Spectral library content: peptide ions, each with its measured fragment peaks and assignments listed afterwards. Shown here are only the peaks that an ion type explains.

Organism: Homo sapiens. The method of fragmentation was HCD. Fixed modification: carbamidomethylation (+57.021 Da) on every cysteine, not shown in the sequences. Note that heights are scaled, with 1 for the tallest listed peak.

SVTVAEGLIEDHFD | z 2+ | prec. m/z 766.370
110.072, 0.09 [Imm-H] | 120.082, 0.09 [Imm-F] | 159.114, 0.68 [a2] | 173.130, 0.40 [internal-VT-CO] | 187.109, 0.46 [b2] |
201.125, 0.46 [internal-VT] | 253.095, 0.08 [internal-DH] | 258.110, 0.05 [internal-AEG] | 270.146, 0.73 [b3-H2O] | 281.118, 0.09 [y2] |
285.136, 0.05 [internal-HF] | 288.157, 0.45 [b3] | 300.158, 0.07 [internal-VAE] | 369.215, 0.44 [b4-H2O] | 382.140, 0.13 [internal-EDH] |
400.161, 0.06 [y3-H2O] | 418.177, 0.41 [y3] | 440.253, 0.29 [b5-H2O] | 533.205, 0.30 [y4] | 662.246, 0.37 [y5] |
775.327, 0.47 [y6] | 888.429, 0.08 [y7] | 945.436, 0.75 [y8] | 1056.483, 0.14 [y9-H2O] | 1074.483, 0.38 [y9] |
1145.521, 1.00 [y10] | 1244.599, 0.13 [y11] | 1345.629, 0.14 [y12]
Est. probability: 0.99

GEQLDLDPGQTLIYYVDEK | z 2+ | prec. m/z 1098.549
187.071, 0.19 [b2] | 258.143, 0.07 [y2-H2O] | 283.141, 0.08 [internal-PGQ] | 315.129, 0.44 [b3] | 357.176, 0.06 [internal-QLD] |
391.180, 0.08 [y3] | 428.210, 0.06 [b4] | 490.252, 0.08 [y4] | 543.242, 0.08 [b5] | 610.356, 0.07 [internal-PGQTLI] |
653.317, 0.24 [y5] | 656.319, 0.13 [b6] | 771.353, 0.06 [b7] | 816.374, 0.38 [y6] | 929.451, 0.08 [y7] |
1143.581, 0.07 [y9] | 1328.654, 0.06 [y11] | 1425.720, 1.00 [y12] | 1540.764, 0.25 [y13]
Est. probability: 0.90

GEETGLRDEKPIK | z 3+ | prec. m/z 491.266
129.103, 0.15 [y1-H2O] | 130.087, 0.08 [y1-NH3] | 147.114, 0.13 [y1] | 159.078, 0.60 [a2] | 183.151, 0.10 [internal-PI-CO] |
187.073, 0.49 [b2] | 211.146, 0.04 [internal-PI] | 260.199, 0.03 [y2] | 298.694, 0.06 [y5-H2O++] | 307.699, 0.03 [y5++] |
316.116, 0.03 [b3] | 339.241, 0.03 [y3-H2O] | 357.252, 0.22 [y3] | 443.266, 0.02 [y7++] | 485.263, 0.03 [prec-H2O+++] |
485.349, 0.06 [y4] | 519.312, 0.03 [y9-H2O++] | 519.812, 0.03 [y9-H2O++ isotope] | 528.318, 0.20 [y9++] | 569.838, 0.06 [y10-H2O++] |
570.324, 0.08 [y10-NH3++] | 578.842, 0.46 [y10++] | 614.392, 0.06 [y5] | 634.359, 0.31 [y11-H2O++] | 643.364, 1.00 [y11++] |
698.880, 0.06 [y12-H2O++] | 699.381, 0.09 [y12-H2O++ isotope] | 858.400, 0.02 [b8]
Est. probability: 0.99

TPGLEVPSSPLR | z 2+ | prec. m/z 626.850
155.081, 0.08 [internal-PG] | 171.113, 0.14 [a2] | 175.119, 0.12 [y1] | 199.108, 0.11 [b2] | 238.119, 0.05 [b3-H2O] |
256.129, 0.14 [b3] | 268.165, 0.18 [internal-PGL] | 300.155, 0.05 [internal-GLE] | 341.218, 0.11 [a4] | 351.203, 0.07 [b4-H2O] |
369.213, 0.10 [b4] | 385.255, 0.03 [y3] | 397.207, 0.14 [internal-PGLE] | 480.245, 0.06 [b5-H2O] | 496.277, 0.08 [internal-PGLEV] |
498.256, 0.10 [b5] | 559.319, 0.04 [y5] | 569.332, 0.05 [a6] | 576.325, 0.15 [y11++] | 579.313, 0.07 [b6-H2O] |
597.326, 0.06 [b6] | 617.847, 0.04 [prec-H2O++] | 638.367, 0.03 [y6-H2O] | 639.350, 0.03 [y6-NH3] | 656.372, 1.00 [y6] |
755.439, 0.30 [y7] | 866.477, 0.03 [y8-H2O] | 884.482, 0.38 [y8] | 997.566, 0.07 [y9] | 1054.587, 0.24 [y10]
Est. probability: 0.99

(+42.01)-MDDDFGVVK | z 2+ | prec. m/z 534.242
120.081, 0.33 [Imm-F] | 129.103, 0.16 [y1-H2O] | 130.087, 0.11 [y1-NH3] | 146.064, 1.00 [a1] | 147.113, 0.22 [y1] |
174.059, 0.62 [b1] | 177.103, 0.03 [internal-FG-CO] | 203.067, 0.09 [internal-DD-CO] | 205.098, 0.05 [internal-FG] | 228.171, 0.04 [y2-H2O] |
231.062, 0.14 [internal-DD] | 246.182, 0.38 [y2] | 263.103, 0.03 [internal-DF] | 289.086, 0.07 [b2] | 304.166, 0.06 [internal-FGV] |
320.126, 0.07 [internal-DFG] | 345.252, 0.05 [y3] | 346.090, 0.23 [internal-DDD] | 390.206, 0.04 [y7++] | 402.272, 0.20 [y4] |
419.193, 0.08 [internal-DFGV] | 435.153, 0.08 [internal-DDFG] | 519.141, 0.06 [b4] | 549.342, 0.36 [y5] | 664.368, 0.27 [y6] |
723.232, 0.04 [b6] | 779.397, 0.24 [y7] | 876.412, 0.09 [y8-H2O] | 894.424, 1.00 [y8]
Est. probability: 0.99